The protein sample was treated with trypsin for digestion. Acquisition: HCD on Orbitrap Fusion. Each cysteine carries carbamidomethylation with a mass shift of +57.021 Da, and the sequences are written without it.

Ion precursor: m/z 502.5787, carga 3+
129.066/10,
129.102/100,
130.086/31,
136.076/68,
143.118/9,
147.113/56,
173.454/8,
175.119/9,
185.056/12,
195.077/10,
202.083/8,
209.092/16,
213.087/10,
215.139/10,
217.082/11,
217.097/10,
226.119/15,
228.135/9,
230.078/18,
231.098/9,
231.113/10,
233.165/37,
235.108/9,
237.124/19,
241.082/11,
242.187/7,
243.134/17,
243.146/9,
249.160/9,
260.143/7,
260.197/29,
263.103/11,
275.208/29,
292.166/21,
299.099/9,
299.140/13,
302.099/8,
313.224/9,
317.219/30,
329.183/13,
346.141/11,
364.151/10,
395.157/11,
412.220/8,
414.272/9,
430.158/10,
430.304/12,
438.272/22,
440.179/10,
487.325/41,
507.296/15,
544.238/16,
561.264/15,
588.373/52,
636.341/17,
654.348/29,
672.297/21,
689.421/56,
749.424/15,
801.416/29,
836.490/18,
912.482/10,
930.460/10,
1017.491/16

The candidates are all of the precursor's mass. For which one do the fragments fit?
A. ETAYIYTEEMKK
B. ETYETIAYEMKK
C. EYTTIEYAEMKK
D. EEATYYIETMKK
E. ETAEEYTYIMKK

D
Compare the matched b and y ions: 3 for A, 3 for B, 2 for C, 6 for D and 3 for E.

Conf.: 99%
Marked peaks: 129.102 y1-H2O; 130.086 y1-NH3; 136.076 Imm-Y; 147.113 y1; 231.098 a2; 241.082 b2-H2O; 275.208 y2; 507.296 y4; 636.341 y5; 749.424 y6; 912.482 y7